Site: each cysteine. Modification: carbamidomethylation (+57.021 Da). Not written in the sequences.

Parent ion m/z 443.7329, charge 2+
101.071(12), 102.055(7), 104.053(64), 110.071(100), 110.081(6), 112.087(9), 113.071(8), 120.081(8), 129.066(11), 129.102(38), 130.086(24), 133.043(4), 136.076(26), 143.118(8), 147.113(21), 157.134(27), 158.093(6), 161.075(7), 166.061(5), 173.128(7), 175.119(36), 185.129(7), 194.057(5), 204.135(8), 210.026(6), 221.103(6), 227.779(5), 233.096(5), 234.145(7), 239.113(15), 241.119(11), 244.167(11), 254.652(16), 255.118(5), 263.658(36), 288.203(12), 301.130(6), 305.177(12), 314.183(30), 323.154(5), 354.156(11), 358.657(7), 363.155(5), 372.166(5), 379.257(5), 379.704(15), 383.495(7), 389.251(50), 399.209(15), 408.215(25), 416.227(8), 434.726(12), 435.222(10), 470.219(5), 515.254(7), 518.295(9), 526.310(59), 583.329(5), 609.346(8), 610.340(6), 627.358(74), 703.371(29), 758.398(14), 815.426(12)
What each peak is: 175.119 y1 +R, 288.203 y2 +L, 389.251 y3 +T, 526.310 y4 +H, 263.658 y4²⁺, 627.358 y5 +T, 314.183 y5²⁺, 758.398 y6 +M, 379.704 y6²⁺, 815.426 y7 +G, 408.215 y7²⁺, 129.066 b2 +AG, 158.093 y1-NH3, 254.652 y4-H2O²⁺, 609.346 y5-H2O, 305.177 y5-H2O²⁺, 399.209 y7-H2O²⁺, 101.071 a2, 434.726 precursor-H2O²⁺, 435.222 precursor-NH3²⁺, 221.103 int(TH-H2O), 233.096 int(MT), 239.113 int(TH), 104.053 imm(M), 110.071 imm(H), 112.087 imm(R-NH3)
Best match: AGMTHTLR (99%)
Elemental formula: C36H63N13O11S
Calculated mass: 885.4491 Da
Precursor mass error: +2.5 ppm
Intensity explained: 64%
Backbone bonds with an ion: 7 of 7
Species: Mus musculus
Observed mass: 885.451 Da
Residues the ladder does not order: none

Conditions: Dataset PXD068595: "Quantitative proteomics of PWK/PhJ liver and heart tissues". Sampled organism(s): Mus musculus. Study of the PWK/PhJ mouse as a model of diet-induced steatohepatitis with cardiac dysfunction. Male and female mice housed at thermoneutral or room temperature were fed chow or Western diet, and liver and heart tissues were profiled by label-free proteomics. Experimental condition: strain: PWK/PhJ; material: heart. Protease used: trypsin. Acquired on Orbitrap Exploris 480 with HCD.